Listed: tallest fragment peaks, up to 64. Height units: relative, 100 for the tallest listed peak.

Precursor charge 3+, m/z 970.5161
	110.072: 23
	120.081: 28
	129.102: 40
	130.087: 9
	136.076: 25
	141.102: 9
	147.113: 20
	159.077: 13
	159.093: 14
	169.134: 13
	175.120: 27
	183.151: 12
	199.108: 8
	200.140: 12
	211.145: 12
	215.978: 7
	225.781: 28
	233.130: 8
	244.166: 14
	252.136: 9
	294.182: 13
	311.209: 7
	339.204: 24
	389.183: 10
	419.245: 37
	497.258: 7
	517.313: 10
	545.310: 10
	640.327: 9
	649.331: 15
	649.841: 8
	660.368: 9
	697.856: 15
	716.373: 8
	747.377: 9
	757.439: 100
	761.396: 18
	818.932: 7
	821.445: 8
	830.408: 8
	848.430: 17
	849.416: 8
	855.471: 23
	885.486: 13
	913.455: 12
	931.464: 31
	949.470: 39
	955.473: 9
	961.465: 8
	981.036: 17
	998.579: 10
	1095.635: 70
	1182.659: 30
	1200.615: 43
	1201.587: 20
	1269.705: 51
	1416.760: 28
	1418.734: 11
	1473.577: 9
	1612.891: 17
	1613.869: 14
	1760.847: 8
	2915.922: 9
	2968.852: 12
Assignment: TGSPAPHLSTPPGPPVFSSPLQPAAVPFR (confidence 99%)
Error: +1.0 ppm | Share of listed intensity explained: 66% | Backbone bonds with an ion: 16 of 28 | Observed mass: 2908.526 Da
Fragment matches: 110.072 = immonium H, 120.081 = immonium F, 159.077 = b2, 175.120 = y1, 183.151 = internal PL-CO, 199.108 = internal TP, 211.145 = internal PL, 252.136 = internal PPG, 294.182 = internal PPV, 339.204 = internal PLQ, 419.245 = y3, 545.310 = internal PPGPPV, 640.327 = b14-H2O^2, 649.331 = b14^2, 697.856 = b15^2, 757.439 = y7, 761.396 = b8, 830.408 = b9-H2O, 848.430 = b9, 855.471 = y16^2, 885.486 = y8, 931.464 = b10-H2O, 949.470 = b10, 981.036 = y19^2, 998.579 = y9, 1095.635 = y10, 1182.659 = y11, 1200.615 = b13, 1269.705 = y12, 1416.760 = y13, 1612.891 = y15

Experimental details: Cleavage enzyme: trypsin. Tandem mass spectra were obtained by HCD.